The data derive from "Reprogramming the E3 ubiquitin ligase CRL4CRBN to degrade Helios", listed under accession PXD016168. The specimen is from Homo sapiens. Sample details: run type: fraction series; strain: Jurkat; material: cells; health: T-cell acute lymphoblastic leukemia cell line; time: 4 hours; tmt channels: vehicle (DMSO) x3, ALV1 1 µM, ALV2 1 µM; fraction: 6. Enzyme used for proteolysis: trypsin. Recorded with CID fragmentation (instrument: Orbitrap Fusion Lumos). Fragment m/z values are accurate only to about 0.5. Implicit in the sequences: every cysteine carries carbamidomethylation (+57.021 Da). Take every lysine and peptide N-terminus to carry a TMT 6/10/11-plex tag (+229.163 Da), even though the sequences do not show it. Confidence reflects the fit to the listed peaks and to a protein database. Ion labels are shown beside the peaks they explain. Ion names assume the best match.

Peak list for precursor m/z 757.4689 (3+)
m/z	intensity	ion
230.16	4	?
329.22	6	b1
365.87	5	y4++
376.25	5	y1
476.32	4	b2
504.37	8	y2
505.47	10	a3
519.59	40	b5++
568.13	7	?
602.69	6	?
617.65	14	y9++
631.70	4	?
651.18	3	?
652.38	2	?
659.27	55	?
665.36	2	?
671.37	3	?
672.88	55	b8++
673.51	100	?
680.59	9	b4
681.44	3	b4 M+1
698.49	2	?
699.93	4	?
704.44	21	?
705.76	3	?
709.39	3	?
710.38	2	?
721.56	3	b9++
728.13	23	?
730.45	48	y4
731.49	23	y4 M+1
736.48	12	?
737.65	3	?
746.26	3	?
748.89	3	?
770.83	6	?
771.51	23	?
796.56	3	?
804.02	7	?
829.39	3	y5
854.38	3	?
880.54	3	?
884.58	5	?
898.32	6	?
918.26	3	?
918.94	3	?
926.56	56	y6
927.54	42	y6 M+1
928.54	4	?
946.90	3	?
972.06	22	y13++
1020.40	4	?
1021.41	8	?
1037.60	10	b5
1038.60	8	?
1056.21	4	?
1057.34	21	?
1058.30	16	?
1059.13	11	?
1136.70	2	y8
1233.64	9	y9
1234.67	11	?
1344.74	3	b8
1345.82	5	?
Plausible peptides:
* VFGFKPPIPVPEQK, 99%
Mods: only the fixed ones | Precursor error: +1.8 ppm | Intensity explained: 47% | Bonds covered: 10 of 13 | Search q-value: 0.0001 | Protein's organism: Homo sapiens | Residues the ladder does not order: G3-F4, P7-I8, P11-E12